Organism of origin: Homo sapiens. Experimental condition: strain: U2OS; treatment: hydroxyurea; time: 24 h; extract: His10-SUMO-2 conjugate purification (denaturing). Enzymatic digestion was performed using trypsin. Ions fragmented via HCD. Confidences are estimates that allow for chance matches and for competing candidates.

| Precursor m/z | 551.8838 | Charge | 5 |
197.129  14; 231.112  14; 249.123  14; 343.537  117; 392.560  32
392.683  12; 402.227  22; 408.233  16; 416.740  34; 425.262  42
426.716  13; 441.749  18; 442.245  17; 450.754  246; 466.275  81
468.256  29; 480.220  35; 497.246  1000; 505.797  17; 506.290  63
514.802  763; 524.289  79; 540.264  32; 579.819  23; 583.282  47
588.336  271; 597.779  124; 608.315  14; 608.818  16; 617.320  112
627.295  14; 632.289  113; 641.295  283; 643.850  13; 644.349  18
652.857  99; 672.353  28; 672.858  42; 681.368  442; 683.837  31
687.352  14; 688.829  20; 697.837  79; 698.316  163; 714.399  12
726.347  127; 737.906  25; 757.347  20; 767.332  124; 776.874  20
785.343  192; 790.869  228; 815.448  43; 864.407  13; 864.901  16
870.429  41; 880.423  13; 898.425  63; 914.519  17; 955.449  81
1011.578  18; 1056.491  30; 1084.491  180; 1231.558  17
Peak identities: 497.246 b5; 514.802 y9²⁺; 681.368 y12²⁺; 641.295 b12²⁺; 588.336 y10²⁺; 790.869 b15²⁺; 726.347 b14²⁺; 597.779 b11²⁺; 343.537 y9³⁺; 632.289 b12-H2O²⁺; 652.857 y11²⁺; 466.275 y8²⁺; 697.837 b13²⁺; 506.290 y9-NH3²⁺; 583.282 internal PRVDD; 815.448 y7-NH3; 672.858 y12-NH3²⁺; 870.429 b24³⁺; 480.220 b5-NH3; 416.740 y7²⁺; 392.560 y10³⁺; 540.264 b10²⁺; 468.256 internal DPRV; 737.906 y13²⁺; 579.819 y10-NH3²⁺; 688.829 b13-H2O²⁺; 1011.578 y9-NH3; 644.349 y11-NH3²⁺; 505.797 y9-H2O²⁺; 914.519 y8-NH3; 864.901 b16²⁺+i; 197.129 internal PV; 643.850 y11-H2O²⁺; 864.407 b16²⁺; 714.399 y6-NH3
Proposed sequence: RGAPDPRVDDDSLGEFPVTNSRARK
Posterior probability: 90%
Mods: none; Formula: C115H187N39O40; Matched intensity: 73%; Observed mass: 2754.383 Da; Order not fixed by the main ion series: R1-D5, P6-D10, T19-R24